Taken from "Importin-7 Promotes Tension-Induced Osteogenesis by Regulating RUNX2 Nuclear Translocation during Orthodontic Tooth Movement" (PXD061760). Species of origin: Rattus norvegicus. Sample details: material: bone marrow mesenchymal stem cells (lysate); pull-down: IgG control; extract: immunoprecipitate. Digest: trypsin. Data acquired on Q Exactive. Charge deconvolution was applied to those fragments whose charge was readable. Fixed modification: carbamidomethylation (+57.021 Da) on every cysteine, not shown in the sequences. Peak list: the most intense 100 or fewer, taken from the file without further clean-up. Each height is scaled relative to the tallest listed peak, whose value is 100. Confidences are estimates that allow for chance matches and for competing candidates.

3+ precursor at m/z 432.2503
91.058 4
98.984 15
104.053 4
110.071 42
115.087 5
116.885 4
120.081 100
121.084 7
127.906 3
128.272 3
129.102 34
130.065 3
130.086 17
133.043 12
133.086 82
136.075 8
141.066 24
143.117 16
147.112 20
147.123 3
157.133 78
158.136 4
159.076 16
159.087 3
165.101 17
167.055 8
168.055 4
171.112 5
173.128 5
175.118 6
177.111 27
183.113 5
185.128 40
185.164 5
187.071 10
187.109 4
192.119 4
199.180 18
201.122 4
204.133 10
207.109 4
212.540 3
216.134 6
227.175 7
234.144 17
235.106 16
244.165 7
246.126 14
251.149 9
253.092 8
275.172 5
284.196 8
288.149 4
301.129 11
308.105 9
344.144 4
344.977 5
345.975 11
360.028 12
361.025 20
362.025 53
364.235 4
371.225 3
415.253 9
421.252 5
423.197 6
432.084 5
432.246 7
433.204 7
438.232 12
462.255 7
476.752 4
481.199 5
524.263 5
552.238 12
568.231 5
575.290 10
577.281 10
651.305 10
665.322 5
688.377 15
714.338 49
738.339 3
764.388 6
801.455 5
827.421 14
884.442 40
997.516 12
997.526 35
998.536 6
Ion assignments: y1+ +K at 147.112 | y2+ +S at 234.144 | y4+ +EV at 462.255 | y5+ +N(+0.98) at 577.281 | y6+ +H at 714.338 | y7+ +I at 827.421 | y8+ +G at 884.442 | y9+ +L at 997.526 | b2+ +LA at 185.128 | y1-H2O+ at 129.102 | y1-NH3+ at 130.086 | y2-H2O+ at 216.134 | a2+ at 157.133 | precursor+++ at 432.246 | internal ILG at 284.196 | internal N(+0.98)EV at 344.144 | internal LGIH at 421.252 | internal GIHN(+0.98) at 423.197 | internal HN(+0.98)EV at 481.199 | immonium H at 110.071 | a2+ iso1 at 158.136 | y9+ iso1 at 998.536
Top hit: LAILGIHN(+0.98)EVSK, probability 99%
Modified residues: deamidation on N8
Backbone bonds with an ion: 9 of 11
Protein: Alpha-actinin-1 (Actn1, Q9Z1P2)
Organism: Rattus norvegicus
Neutral mass: 1293.729 Da
Residues whose order the peaks leave open: L1-A2, E9-V10